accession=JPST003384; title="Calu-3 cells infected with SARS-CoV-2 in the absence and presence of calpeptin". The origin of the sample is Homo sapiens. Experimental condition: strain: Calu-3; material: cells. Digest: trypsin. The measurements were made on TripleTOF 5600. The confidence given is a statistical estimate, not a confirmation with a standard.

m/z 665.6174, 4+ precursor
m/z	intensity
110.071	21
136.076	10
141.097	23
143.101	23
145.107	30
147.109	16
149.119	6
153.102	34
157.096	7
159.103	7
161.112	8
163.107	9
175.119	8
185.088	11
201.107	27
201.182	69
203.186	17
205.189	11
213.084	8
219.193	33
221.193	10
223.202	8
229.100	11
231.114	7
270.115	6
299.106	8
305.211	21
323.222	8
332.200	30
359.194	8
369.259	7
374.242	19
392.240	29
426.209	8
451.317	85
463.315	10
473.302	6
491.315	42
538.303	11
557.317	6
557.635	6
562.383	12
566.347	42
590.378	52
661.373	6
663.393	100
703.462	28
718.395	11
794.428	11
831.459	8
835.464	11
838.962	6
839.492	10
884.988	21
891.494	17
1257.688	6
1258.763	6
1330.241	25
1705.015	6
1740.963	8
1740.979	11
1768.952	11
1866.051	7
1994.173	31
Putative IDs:
1) (itraq8)-SVVLM(ox)SHLGRPDGVPMPDK(itraq8) [99%]
Elemental formula: C102[13C]14H195N31[15N]2O33S2 | Theoretical neutral mass: 2658.4447 Da | Precursor mass error: -1.6 ppm | Backbone bonds with an ion: 11 of 18 | Protein: Phosphoglycerate kinase 1 (PGK1, P00558) | Position in protein: 57-75 | Taxon: Homo sapiens | Measured neutral mass: 2658.440 Da
Peak identities:
110.071: H immonium
157.096: int. GV
201.107: int. PM-CO
229.100: int. PM
305.211: cleaved tag
332.200: y3 2+
392.240: b1
426.209: int. GRPD
451.317: y1
463.315: a2
473.302: b2-H2O
491.315: b2
538.303: b12 3+
562.383: a3
566.347: y2
590.378: b3
661.373: parent-NH3 4+
663.393: y3
703.462: b4
794.428: y4
835.464: b13 2+
884.988: b14 2+
891.494: y5
1740.963: a14
1768.952: b14
1866.051: b15